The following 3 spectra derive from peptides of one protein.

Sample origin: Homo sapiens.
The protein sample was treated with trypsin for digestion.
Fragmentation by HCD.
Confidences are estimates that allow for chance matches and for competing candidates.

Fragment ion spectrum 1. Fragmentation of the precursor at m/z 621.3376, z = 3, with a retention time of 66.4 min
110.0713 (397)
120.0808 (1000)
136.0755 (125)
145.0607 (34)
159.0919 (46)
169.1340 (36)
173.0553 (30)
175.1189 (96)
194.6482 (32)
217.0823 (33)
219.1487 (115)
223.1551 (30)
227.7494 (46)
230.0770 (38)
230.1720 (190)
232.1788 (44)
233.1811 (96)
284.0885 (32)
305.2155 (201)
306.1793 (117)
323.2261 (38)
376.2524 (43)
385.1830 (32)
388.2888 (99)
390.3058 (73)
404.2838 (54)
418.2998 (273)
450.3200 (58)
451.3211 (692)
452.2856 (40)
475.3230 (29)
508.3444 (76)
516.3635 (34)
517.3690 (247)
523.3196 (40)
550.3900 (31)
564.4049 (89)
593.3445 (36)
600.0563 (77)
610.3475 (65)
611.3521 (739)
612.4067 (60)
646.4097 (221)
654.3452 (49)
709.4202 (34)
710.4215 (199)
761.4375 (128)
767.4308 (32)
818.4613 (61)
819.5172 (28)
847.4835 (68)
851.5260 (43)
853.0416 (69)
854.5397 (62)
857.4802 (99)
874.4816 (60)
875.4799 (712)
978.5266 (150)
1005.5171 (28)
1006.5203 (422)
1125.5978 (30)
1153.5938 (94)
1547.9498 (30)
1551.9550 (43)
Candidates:
1. (+304.21)-LVENGGMFVC(+57.02)K(+304.21) 0.90
Explained peaks:
120.0808	imm(F)
305.2155	intact tag
306.1793	y(2)²⁺
390.3058	a(1)
418.2998	b(1)
451.3211	y(1)
517.3690	b(2)
593.3445	y(2)-H2O
611.3521	y(2)
646.4097	b(3)
710.4215	y(3)
857.4802	y(4)

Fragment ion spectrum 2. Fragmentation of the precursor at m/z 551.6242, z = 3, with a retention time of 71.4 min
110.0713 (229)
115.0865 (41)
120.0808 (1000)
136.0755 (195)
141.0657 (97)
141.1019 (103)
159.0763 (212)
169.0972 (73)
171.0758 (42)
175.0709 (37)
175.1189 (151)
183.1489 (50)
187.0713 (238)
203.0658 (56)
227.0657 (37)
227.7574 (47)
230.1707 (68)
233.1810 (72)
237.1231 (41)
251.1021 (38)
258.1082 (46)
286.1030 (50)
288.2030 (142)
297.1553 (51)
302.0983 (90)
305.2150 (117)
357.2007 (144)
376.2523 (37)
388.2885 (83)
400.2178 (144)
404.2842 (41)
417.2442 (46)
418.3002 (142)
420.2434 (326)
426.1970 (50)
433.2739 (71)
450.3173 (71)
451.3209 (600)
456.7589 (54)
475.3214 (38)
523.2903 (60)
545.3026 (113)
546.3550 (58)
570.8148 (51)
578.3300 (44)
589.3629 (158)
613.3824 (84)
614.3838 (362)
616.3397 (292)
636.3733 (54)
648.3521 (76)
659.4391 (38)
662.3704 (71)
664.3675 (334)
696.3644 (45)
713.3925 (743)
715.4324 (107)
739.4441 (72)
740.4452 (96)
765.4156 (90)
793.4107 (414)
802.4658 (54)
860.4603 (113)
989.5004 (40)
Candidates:
1. (+304.21)-DMLEFPAQELR 0.99
Explained peaks:
120.0808	imm(F)
141.1019	PA-CO internal
169.0972	PA internal
175.1189	y(1)
258.1082	QE internal
288.2030	y(2)
297.1553	PAQ internal
305.2150	intact tag
357.2007	y(6)²⁺
400.2178	y(3)-NH3
417.2442	y(3)
420.2434	b(1)
426.1970	PAQE internal
523.2903	a(2)
545.3026	y(4)
616.3397	y(5)
636.3733	a(3)
664.3675	b(3)
696.3644	y(6)-NH3
713.3925	y(6)
765.4156	a(4)
793.4107	b(4)
860.4603	y(7)
989.5004	y(8)

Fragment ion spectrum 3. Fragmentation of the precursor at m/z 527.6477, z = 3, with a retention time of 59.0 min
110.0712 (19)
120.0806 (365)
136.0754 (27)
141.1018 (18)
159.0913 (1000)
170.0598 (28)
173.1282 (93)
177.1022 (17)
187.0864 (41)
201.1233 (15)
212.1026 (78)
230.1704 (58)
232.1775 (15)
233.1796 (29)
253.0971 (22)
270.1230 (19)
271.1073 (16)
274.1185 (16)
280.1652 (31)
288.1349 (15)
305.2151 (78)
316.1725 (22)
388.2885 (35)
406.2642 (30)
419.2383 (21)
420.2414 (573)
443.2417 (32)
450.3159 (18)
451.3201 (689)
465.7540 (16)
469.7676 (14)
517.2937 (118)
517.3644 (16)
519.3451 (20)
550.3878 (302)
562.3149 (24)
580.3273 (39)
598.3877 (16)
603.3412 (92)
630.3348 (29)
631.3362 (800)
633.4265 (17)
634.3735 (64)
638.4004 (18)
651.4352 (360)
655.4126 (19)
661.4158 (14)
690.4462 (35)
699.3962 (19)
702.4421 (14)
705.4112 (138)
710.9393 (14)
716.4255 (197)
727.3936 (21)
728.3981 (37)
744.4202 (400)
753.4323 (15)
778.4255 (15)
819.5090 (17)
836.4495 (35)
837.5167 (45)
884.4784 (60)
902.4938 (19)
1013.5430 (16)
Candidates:
1. (+304.21)-DPNLWTVK(+304.21) 0.99
Explained peaks:
159.0913	imm(W)
173.1282	TV-CO internal
201.1233	TV internal
212.1026	PN internal
270.1230	WT-H2O internal
288.1349	WT internal
305.2151	intact tag
420.2414	b(1)
451.3201	y(1)
517.2937	b(2)
550.3878	y(2)
603.3412	a(3)
631.3362	b(3)
633.4265	y(3)-H2O
651.4352	y(3)
716.4255	a(4)
727.3936	b(4)-NH3
744.4202	b(4)
819.5090	y(4)-H2O
837.5167	y(4)
1013.5430	b(6)-H2O

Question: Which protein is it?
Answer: Transcription elongation factor SPT5 (SUPT5H, O00267).

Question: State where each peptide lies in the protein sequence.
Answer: DPNLWTVK (176-183), DMLEFPAQELR (459-469), LVENGGMFVCK (629-639).

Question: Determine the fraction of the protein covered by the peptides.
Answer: The covered part amounts to 30 of 1087 residues (3%).